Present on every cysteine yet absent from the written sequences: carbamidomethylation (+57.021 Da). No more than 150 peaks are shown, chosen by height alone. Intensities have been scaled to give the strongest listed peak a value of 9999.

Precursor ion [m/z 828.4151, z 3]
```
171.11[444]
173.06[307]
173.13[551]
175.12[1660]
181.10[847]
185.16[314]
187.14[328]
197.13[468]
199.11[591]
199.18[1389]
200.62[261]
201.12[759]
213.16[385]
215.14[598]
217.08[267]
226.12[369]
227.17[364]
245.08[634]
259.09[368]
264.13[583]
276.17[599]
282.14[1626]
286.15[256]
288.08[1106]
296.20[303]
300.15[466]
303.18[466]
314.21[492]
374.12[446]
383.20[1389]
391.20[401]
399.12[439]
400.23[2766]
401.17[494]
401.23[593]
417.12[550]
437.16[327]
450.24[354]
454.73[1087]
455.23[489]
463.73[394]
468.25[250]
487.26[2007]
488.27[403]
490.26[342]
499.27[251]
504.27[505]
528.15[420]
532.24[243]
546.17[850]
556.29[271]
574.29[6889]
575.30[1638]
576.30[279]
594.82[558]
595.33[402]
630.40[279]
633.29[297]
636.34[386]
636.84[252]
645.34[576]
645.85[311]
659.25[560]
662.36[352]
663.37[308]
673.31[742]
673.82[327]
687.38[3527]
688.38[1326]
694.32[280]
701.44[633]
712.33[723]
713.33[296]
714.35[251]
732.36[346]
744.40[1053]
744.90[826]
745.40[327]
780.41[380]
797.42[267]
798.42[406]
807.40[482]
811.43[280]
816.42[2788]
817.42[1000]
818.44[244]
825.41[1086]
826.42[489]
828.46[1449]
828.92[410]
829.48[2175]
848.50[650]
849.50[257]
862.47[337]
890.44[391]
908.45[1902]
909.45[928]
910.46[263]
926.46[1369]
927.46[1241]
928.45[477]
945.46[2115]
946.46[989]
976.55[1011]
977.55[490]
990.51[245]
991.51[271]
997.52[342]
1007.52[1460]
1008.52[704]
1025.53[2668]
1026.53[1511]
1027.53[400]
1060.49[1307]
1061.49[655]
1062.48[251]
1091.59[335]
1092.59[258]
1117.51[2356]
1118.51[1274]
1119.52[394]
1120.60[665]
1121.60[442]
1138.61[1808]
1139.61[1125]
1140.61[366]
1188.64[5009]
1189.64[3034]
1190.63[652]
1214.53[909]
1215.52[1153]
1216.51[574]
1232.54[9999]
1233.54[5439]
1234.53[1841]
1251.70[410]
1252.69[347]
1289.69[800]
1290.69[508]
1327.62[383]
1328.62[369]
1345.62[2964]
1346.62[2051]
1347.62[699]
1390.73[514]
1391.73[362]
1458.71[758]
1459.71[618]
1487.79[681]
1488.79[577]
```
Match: FKDYGTLTVLIN[Deamidated]GDEEISSPGAR (confidence 0.99)
Formula: C109H171N27O39; Calculated monoisotopic mass: 2482.2227 Da; Mass error: +0.3 ppm; Protein: Carboxypeptidase G2 (CPDG2) (Rmet_0024, Q1LSG6); Position in protein: 179-201; Neutral mass: 2482.223 Da; Residues the ladder does not order: F1-K2, Y4-T6, G21-A22
What each peak is: 173.06 is int. N[Deamidated]G, 173.13 is int. TV-CO, 175.12 is y1, 185.16 is int. VL-CO, 187.14 is int. TL-CO, 197.13 is int. TL-H2O, 199.18 is int. LI-CO, 200.62 is y4(2+), 201.12 is int. TV, 213.16 is int. VL, 215.14 is int. TL, 217.08 is int. DE-CO, 226.12 is int. PGA, 227.17 is int. LI, 245.08 is int. DE, 259.09 is int. EE, 276.17 is b2, 288.08 is int. N[Deamidated]GD, 296.20 is int. LTV-H2O, 303.18 is y3, 314.21 is int. LTV, 374.12 is int. DEE, 383.20 is y4-NH3, 391.20 is b3, 400.23 is y4, 401.17 is int. IN[Deamidated]GD, 401.23 is y4 isotope, 417.12 is int. N[Deamidated]GDE, 437.16 is int. DYGT, 454.73 is b8-H2O(2+), 455.23 is b8-H2O(2+) isotope, 463.73 is b8(2+), 487.26 is y5, 504.27 is b9-H2O(2+), 574.29 is y6, 575.30 is y6 isotope, 576.30 is y6 2nd isotope, 673.31 is y13(2+), 673.82 is y13(2+) isotope, 687.38 is y7, 688.38 is y7 isotope, 694.32 is b6-H2O, 712.33 is b6, 713.33 is b6 isotope, 797.42 is a7, 807.40 is b7-H2O, 816.42 is y8, 817.42 is y8 isotope, 825.41 is b7, 826.42 is b7 isotope, 908.45 is b8-H2O, 909.45 is b8-H2O isotope, 910.46 is b8-H2O 2nd isotope, 926.46 is b8, 927.46 is b8 isotope, 945.46 is y9, 946.46 is y9 isotope, 1007.52 is b9-H2O, 1008.52 is b9-H2O isotope, 1025.53 is b9, 1026.53 is b9 isotope, 1027.53 is b9 2nd isotope, 1060.49 is y10, 1061.49 is y10 isotope, 1117.51 is y11, 1118.51 is y11 isotope, 1119.52 is y11 2nd isotope, 1120.60 is b10-H2O, 1121.60 is b10-H2O isotope, 1138.61 is b10, 1139.61 is b10 isotope, 1214.53 is y12-H2O, 1215.52 is y12-NH3, 1216.51 is y12-NH3 isotope, 1232.54 is y12, 1233.54 is y12 isotope, 1234.53 is y12 2nd isotope, 1251.70 is b11, 1252.69 is b11 isotope, 1327.62 is y13-H2O, 1328.62 is y13-H2O isotope, 1345.62 is y13, 1346.62 is y13 isotope, 1347.62 is y13 2nd isotope, 1458.71 is y14, 1459.71 is y14 isotope

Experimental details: organism=Cupriavidus metallidurans CH34. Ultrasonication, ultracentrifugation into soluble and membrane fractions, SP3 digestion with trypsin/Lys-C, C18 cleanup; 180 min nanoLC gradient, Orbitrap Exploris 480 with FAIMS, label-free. Experimental condition: medium: Tris-buffered mineral salt medium with sodium gluconate. Proteolysis: trypsin. Note that the data were acquired on Orbitrap Exploris 480 with HCD fragmentation.